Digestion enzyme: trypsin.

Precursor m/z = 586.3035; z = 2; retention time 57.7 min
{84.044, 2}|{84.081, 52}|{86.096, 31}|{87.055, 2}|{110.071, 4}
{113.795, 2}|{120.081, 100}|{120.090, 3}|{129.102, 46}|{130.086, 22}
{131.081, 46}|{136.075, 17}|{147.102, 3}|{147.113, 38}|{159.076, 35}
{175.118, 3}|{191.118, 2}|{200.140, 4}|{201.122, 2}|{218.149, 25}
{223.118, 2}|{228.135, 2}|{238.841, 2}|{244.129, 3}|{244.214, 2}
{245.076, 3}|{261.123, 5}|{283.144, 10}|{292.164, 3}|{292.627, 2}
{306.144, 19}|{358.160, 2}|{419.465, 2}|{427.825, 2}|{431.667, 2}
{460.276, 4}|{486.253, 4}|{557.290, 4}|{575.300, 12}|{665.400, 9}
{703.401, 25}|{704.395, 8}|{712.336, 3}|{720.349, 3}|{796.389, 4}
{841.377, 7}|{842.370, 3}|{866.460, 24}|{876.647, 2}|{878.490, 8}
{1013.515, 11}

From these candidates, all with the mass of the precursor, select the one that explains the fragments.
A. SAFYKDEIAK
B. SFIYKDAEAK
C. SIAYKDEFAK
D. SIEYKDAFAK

A, namely SAFYKDEIAK. Count of matched b and y ions: 10 for A, 2 for B, 4 for C and 4 for D.

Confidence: 99%
Labelled peaks: immonium E-H2O 84.044 | immonium K-NH3 84.081 | immonium L/I 86.096 | immonium F 120.081 | y1-H2O 129.102 | y1-NH3 130.086 | a2 131.081 | immonium Y 136.075 | y1 147.113 | b2 159.076 | y2-H2O 200.140 | y2-NH3 201.122 | y2 218.149 | int KD 244.129 | int DE 245.076 | int YK 292.164 | b3 306.144 | int DEI 358.160 | y4 460.276 | int KDEI 486.253 | y5-H2O 557.290 | y5 575.300 | y6 703.401 | b6 712.336 | b7 841.377 | y7 866.460